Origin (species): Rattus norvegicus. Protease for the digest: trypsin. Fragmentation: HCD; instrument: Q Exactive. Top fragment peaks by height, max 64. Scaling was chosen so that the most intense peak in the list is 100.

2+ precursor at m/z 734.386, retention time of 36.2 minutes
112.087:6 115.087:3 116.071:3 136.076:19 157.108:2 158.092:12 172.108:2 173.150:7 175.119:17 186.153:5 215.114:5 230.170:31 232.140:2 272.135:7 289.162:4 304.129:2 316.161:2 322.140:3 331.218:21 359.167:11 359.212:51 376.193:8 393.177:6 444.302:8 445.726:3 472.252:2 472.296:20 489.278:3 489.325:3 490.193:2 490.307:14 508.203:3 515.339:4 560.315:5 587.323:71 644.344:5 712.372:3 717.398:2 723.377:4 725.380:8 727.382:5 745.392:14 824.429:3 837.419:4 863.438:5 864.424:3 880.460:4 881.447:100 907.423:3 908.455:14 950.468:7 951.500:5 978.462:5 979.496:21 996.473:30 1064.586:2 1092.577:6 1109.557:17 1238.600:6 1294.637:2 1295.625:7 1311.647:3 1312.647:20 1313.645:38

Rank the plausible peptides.
[TMT6plex]-ELN[Deamidated]GTYAISGGR (secure, 99%)

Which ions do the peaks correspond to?
mz,ion
112.087,imm. R-NH3
136.076,imm. Y
157.108,y(1)-H2O
158.092,y(1)-NH3
175.119,y(1)
215.114,y(2)-NH3
230.170,cleaved tag
232.140,y(2)
272.135,y(3)-NH3
289.162,y(3)
304.129,internal GTY-H2O
322.140,internal GTY
331.218,a(1)
359.167,y(4)-NH3
359.212,b(1)
376.193,y(4)
393.177,internal GTYA
444.302,a(2)
472.252,y(5)-NH3
472.296,b(2)
489.278,y(5)
560.315,y(6)
587.323,b(3)
644.344,b(4)
717.398,a(5)
723.377,y(7)
725.380,p-H2O 2+
727.382,b(5)-H2O
745.392,b(5)
824.429,y(8)
863.438,y(9)-H2O
864.424,y(9)-NH3
880.460,a(6)
881.447,y(9)
908.455,b(6)
951.500,a(7)
978.462,y(10)-H2O
979.496,b(7)
996.473,y(10)
1064.586,a(8)
1092.577,b(8)
1109.557,y(11)

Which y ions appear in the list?
y1, y2, y3, y4, y5, y6, y7, y8, y9, y10 and y11.

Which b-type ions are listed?
b1, b2, b3, b4, b5, b6, b7 and b8.